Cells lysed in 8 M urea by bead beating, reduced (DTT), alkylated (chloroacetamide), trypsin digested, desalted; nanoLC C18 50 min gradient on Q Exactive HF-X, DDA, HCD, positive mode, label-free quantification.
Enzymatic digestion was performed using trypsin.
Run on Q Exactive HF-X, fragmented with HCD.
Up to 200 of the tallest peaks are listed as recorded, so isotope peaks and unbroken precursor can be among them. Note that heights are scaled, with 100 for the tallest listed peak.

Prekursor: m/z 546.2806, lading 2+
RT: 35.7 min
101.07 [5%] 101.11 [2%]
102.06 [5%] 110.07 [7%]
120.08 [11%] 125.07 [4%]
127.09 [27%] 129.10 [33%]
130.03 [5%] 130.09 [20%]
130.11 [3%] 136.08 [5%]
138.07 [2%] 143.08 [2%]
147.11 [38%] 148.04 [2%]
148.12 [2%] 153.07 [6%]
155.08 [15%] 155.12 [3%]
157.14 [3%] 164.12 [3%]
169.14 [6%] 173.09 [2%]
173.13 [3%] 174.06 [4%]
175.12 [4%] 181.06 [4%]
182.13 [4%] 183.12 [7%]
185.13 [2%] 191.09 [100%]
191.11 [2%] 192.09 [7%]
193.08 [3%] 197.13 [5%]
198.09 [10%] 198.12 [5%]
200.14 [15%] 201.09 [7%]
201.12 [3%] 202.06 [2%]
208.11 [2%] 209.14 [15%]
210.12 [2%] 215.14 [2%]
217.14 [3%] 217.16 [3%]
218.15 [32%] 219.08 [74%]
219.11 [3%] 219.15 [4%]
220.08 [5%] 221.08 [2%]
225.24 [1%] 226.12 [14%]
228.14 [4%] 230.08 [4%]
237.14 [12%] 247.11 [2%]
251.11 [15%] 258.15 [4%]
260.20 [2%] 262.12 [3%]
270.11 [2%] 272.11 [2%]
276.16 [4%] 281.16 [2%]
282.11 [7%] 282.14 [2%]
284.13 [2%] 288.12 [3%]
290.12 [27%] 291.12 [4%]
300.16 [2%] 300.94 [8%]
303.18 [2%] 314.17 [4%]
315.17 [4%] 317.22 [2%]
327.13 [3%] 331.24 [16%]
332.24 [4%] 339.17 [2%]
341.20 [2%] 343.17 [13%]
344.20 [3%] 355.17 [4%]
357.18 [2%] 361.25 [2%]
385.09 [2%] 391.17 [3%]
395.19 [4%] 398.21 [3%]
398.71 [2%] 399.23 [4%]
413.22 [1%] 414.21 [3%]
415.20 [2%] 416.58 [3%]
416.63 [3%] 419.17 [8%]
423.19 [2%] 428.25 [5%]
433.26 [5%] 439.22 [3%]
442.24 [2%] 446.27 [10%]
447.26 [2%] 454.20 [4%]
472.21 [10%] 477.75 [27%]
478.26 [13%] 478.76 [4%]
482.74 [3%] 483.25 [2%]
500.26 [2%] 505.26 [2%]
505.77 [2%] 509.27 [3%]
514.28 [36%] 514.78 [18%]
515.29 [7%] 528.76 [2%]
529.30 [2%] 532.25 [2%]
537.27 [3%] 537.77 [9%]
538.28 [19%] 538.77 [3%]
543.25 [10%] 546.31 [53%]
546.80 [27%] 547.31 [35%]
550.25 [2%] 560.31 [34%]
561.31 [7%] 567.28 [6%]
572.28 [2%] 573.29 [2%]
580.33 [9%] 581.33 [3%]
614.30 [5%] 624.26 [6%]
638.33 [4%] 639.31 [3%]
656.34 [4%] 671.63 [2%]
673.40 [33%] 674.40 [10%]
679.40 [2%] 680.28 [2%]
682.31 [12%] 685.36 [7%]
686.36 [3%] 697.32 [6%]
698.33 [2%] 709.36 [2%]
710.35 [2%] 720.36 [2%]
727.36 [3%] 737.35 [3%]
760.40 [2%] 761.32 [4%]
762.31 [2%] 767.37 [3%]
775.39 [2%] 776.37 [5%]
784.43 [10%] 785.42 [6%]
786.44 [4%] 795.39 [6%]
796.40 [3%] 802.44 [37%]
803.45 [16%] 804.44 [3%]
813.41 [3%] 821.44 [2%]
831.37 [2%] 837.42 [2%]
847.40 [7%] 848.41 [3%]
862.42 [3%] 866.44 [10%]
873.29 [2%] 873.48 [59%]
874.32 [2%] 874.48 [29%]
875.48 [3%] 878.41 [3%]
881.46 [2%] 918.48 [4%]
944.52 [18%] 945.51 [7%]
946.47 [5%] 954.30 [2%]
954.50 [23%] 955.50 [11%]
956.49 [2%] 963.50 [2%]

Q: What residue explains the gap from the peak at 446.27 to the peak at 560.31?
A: They sit 114.04 apart, and that matches asparagine (N) (residue mass 114.04).

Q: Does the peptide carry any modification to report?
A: Yes, namely oxidation on M1.

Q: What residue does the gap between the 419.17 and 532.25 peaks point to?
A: The step is 113.08; leucine or isoleucine (L/I) has residue mass 113.08 and matches it.

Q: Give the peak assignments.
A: y1 +K (147.11), y2 +A (218.15), y3 +I (331.24), y4 +D (446.27), y5 +N (560.31), y6 +L (673.40), y7 +E (802.44), y8 +A (873.48), y9 +A (944.52), b2 +M[Oxidation]A (219.08), b3 +A (290.12), b4 +E (419.17), b5 +L (532.25), b7 +ND (761.32), y1-H2O (129.10), y1-NH3 (130.09), y2-H2O (200.14), y2-NH3 (201.12), y4-H2O (428.25), y7-H2O (784.43), b2-CH4SO (155.08), b3-CH4SO (226.12), b3-H2O (272.11), b4-CH4SO (355.17), a2 (191.09), a3 (262.12), a4 (391.17), p-CH4SO++ (514.28), p-H2O++ (537.27), p-NH3++ (537.77), internal AA (143.08), internal IA-CO (157.14), internal AE-CO (173.09), internal IA (185.13), internal AE (201.09), internal LN (228.14), internal ND (230.08), internal DIA (300.16), internal AEL (314.17), internal LND (343.17), internal NDIA (414.21), internal ELND (472.21), Imm-K (101.11), Imm-E (102.06), y1-H2O iso1 (130.11), y1 iso1 (148.12), a2 iso1 (192.09), b2 iso1 (220.08), b3 iso1 (291.12), y3 iso1 (332.24), p-CH4SO++ iso1 (514.78), y5 iso1 (561.31), y6 iso1 (674.40), y7 iso1 (803.45), y8 iso1 (874.48), y8 iso2 (875.48), y9 iso1 (945.51)

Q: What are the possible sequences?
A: M[Oxidation]AAELNDIAK
How sure: confident
Probable second peptide in the scan: RDEVFEAVK [z=2] - y3 (317.22), b4 (500.26), b6 (776.37), b7 (847.40), b8 (946.47)